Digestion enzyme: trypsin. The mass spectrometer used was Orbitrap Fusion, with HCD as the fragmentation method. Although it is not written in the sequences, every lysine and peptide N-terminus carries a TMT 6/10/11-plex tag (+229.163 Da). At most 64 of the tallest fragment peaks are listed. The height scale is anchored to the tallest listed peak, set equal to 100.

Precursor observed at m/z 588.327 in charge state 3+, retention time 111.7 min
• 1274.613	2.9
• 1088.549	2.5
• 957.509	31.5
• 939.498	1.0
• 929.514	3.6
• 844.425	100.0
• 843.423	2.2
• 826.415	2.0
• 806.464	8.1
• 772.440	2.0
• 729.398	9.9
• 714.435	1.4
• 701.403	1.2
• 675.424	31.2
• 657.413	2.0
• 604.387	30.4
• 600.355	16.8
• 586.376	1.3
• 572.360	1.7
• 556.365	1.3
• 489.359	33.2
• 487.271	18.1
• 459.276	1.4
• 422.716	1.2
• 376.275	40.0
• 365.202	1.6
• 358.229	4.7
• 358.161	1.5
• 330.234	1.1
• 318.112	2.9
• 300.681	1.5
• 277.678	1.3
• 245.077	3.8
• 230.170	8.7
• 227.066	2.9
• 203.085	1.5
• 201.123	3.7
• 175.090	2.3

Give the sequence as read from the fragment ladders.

Precursor record: m/z 588.327 | charge 3+ | neutral mass 1761.959 Da.

y-ion series, C-terminus onward, starting at 19.018 (water plus a proton):
y1 376.275: +357.257 = K(+229.16)
y2 489.359: +113.084 = L/I
y3 604.387: +115.028 = D
y4 675.424: +71.037 = A
y5 806.464: +131.040 = M
How far from the last y ion to MH+? 956.50 = a stretch of undetermined residues

b ladder (N-terminus first), start = proton (1.007):
b1 358.229: +357.222 = Q with the terminal +229.16
b2 487.271: +129.042 = E
b3 600.355: +113.084 = L/I
b4 729.398: +129.043 = E
b5 844.425: +115.027 = D
b6 957.509: +113.084 = L/I
b7 1088.549: +131.040 = M
b ion 1274.613: +186.064 = possibly W, or A + D, or E + G
Step from the final b ion to the whole peptide (MH+ - H2O): 470.34 = possibly K(+229.16) + L/I

Answer: the peptide is QELEDLMADIK, with calculated mass 1761.959 Da. The masses do not tell L from I, so that choice is not read from the ladders.

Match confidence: firm
Peaks accounted for:
b5 844.425
y1 376.275
y2 489.359
b6 957.509
y4 675.424
y3 604.387
b2 487.271
b3 600.355
b4 729.398
whole tag 230.170
y5 806.464
b1 358.229
int. ED 245.077
a6 929.514
int. MAD 318.112
b9 1274.613
int. ED-H2O 227.066
b7 1088.549
int. MA-CO 175.090
y4-H2O 657.413
b5-H2O 826.415
a3 572.360
int. LED 358.161
int. MA 203.085
a2 459.276
y3-H2O 586.376
a4 701.403
a1 330.234
b6-H2O 939.498